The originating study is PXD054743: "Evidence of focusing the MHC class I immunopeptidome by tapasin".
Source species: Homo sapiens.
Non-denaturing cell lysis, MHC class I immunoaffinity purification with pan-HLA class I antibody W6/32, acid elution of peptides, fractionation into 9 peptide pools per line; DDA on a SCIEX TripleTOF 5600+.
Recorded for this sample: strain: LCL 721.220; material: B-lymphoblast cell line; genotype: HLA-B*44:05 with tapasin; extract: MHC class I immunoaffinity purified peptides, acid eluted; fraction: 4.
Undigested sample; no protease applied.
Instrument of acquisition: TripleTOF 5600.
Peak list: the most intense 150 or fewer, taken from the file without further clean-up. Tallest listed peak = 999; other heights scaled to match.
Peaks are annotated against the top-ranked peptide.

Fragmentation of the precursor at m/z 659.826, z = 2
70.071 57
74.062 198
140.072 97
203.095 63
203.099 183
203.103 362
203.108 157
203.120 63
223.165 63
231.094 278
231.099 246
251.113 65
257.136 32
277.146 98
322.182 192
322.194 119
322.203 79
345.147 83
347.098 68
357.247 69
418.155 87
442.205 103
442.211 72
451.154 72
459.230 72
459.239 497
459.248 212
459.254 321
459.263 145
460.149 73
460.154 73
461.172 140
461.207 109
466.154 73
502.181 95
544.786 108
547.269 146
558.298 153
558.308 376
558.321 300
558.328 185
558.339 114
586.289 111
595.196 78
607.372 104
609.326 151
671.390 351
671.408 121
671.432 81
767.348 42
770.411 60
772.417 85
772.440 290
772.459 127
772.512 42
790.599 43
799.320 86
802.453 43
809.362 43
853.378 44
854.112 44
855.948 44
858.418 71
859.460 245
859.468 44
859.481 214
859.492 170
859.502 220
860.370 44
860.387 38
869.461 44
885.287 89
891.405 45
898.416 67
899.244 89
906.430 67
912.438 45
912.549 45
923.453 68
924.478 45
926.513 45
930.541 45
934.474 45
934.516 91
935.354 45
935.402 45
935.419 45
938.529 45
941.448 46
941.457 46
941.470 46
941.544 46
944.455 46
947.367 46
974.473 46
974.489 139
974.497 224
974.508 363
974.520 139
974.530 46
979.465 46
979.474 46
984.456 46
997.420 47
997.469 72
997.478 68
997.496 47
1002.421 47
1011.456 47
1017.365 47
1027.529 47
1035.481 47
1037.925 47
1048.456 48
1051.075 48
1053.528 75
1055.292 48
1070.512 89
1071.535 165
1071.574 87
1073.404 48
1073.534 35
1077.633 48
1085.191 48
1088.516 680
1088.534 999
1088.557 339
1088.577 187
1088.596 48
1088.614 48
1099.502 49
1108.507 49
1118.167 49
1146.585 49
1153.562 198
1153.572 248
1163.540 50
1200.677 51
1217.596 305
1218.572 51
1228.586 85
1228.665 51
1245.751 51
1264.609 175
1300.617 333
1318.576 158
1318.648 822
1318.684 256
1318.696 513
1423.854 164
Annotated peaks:
322.182,y2
459.248,y3
558.321,y4
671.390,y5
772.440,y6
859.481,y7
974.508,y8
1088.557,y9
544.786,y9++
1217.596,y10
231.099,b2
345.147,b3
860.387,b8
997.469,b9
1153.562,b10
442.211,y3-NH3
1071.535,y9-NH3
979.465,b9-H2O
203.103,a2
1318.648,parent
418.155,int NDST
Candidate peptides: {"TENDSTLVHRF": "99%"}
Mods: none
Elemental formula: C56H87N17O20
Theoretical neutral mass: 1317.6313 Da
Intensity explained: 26%
Bond coverage: 10 of 10
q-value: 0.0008
Taxon: Homo sapiens